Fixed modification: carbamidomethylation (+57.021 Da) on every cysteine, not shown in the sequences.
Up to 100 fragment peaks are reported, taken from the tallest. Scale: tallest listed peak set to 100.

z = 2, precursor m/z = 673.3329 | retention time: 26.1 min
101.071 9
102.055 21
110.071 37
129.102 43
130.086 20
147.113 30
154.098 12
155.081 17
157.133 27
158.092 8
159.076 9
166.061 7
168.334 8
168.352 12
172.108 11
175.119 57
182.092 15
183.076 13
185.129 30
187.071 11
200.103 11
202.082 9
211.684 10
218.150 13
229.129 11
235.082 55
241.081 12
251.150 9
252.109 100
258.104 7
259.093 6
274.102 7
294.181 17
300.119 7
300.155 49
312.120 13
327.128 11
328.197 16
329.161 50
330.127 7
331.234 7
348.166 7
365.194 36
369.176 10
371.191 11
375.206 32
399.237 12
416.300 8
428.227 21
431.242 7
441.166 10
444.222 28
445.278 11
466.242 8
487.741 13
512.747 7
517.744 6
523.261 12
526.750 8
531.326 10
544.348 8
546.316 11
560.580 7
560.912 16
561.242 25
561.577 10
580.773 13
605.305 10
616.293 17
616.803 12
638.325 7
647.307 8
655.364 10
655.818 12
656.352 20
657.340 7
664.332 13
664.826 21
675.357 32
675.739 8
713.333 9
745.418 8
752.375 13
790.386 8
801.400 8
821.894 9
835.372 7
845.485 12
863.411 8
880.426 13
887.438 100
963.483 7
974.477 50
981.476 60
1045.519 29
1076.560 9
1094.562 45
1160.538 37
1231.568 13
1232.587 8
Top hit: NHLTQFSSHFK
Certainty: 0.99
Modifications: none
Molecular formula: C61H88N18O17
Mass error: -4.6 ppm
Matched intensity: 32%
Bond coverage: 8 of 10
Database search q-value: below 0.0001
Protein's organism: Mus musculus
Precursor neutral mass: 1344.651 Da
Order not fixed by the main ion series: N1-H2
Peak identities: 147.113 y1 +K, 294.181 y2 +F, 431.242 y3 +H, 605.305 y5 +SS, 752.375 y6 +F, 880.426 y7 +Q, 981.476 y8 +T, 1094.562 y9 +L, 252.109 b2 +NH, 365.194 b3 +L, 466.242 b4 +T, 371.191 b6++ +QF, 526.750 b9++ +SSH, 129.102 y1-H2O, 130.086 y1-NH3, 863.411 y7-NH3, 1076.560 y9-H2O, 235.082 b2-NH3, 348.166 b3-NH3, 517.744 b9-H2O++, 664.332 precursor-H2O++, 664.826 precursor-NH3++, 101.071 imm. Q, 110.071 imm. H
Looks chimeric with: IADASPDEGWKR, charge 2, m/z 672.83; its peaks: 175.119 y1, 185.129 b2, 300.155 b3, 546.316 y4, 675.357 y5, 790.386 y6, 887.438 y7, 974.477 y8, 1160.538 y10, 1231.568 y11

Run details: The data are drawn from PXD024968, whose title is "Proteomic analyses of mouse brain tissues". The biological material was derived from Mus musculus. Digestion of the proteins employed trypsin. Data were collected with HCD fragmentation on Q Exactive HF.